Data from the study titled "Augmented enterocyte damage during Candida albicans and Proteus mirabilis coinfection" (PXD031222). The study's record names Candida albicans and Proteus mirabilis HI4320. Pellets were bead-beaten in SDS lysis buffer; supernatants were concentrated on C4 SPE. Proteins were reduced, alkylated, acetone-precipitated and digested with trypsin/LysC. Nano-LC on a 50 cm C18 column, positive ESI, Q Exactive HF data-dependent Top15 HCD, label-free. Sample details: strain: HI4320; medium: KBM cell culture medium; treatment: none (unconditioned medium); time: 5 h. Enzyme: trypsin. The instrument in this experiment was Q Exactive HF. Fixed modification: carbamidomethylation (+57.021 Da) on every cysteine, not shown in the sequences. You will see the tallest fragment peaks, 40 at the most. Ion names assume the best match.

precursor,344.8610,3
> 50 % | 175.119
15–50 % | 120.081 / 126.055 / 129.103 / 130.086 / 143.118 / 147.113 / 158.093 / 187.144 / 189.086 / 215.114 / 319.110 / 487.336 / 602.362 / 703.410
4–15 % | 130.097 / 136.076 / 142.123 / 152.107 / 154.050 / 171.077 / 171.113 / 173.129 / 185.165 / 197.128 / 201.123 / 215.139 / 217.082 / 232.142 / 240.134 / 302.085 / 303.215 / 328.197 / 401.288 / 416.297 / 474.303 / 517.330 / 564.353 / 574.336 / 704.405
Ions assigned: 175.12 is y1 +R | 303.22 is y2 +K | 416.30 is y3 +L | 487.34 is y4 +A | 602.36 is y5 +D | 703.41 is y6 +T | 217.08 is b2 +SE | 158.09 is y1-NH3 | 189.09 is a2
Ranking: {"SELTDALKR": "99%"}
Mods: none
Formula: C43H77N13O16
Precursor error: +0.0 ppm
Intensity explained: 38%
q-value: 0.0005
Source protein: Inositol-1-monophosphatase (suhB, B4EZV1)
Protein positions: 259-267
Protein's organism: Proteus mirabilis
Precursor neutral mass: 1031.561 Da